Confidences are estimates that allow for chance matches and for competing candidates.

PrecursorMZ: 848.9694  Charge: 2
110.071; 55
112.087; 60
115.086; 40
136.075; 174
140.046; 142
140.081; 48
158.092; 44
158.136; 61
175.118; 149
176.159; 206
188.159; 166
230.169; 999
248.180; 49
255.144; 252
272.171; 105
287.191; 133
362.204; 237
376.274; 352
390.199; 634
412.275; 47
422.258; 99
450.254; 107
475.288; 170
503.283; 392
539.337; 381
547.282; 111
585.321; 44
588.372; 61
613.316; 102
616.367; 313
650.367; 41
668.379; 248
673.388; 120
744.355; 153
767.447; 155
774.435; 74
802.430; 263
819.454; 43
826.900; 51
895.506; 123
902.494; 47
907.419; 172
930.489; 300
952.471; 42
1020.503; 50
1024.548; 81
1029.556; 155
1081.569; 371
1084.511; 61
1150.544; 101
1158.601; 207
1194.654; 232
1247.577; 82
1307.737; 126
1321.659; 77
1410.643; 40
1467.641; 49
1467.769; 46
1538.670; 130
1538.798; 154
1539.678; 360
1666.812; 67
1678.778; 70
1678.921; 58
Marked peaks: 376.274 [y(1) +K(tmt)]; 539.337 [y(2) +Y]; 668.379 [y(3) +E]; 767.447 [y(4) +V]; 895.506 [y(5) +Q]; 1024.548 [y(6) +E]; 1081.569 [y(7) +G]; 1194.654 [y(8) +L]; 1307.737 [y(9) +I]; 390.199 [b(1) +(tmt)-C(cam)]; 503.283 [b(2) +I]; 616.367 [b(3) +L]; 673.388 [b(4) +G]; 802.430 [b(5) +E]; 930.489 [b(6) +Q]; 1029.556 [b(7) +V]; 1158.601 [b(8) +E]; 1321.659 [b(9) +Y]; 650.367 [y(3)-H2O]; 362.204 [a(1)]; 475.288 [a(2)]; 588.372 [a(3)]; 774.435 [a(5)]; 902.494 [a(6)]; 136.075 [imm. Y]; 230.169 [whole tag]
Best candidate: (tmt)-C(cam)ILGEQVEYK(tmt) (confident, 99%)
Monoisotopic mass: 1695.9271 Da
Precursor mass error: -1.7 ppm
Cleavages seen: 9 of 9
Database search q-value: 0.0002
Measured neutral mass: 1695.924 Da
Order not fixed by the main ion series: none

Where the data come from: The sample was prepared from Nematostella vectensis. Recorded for this sample: material: decellularized mesoglea (extracellular matrix). Digestion was done with trypsin. The instrument used was Q Exactive.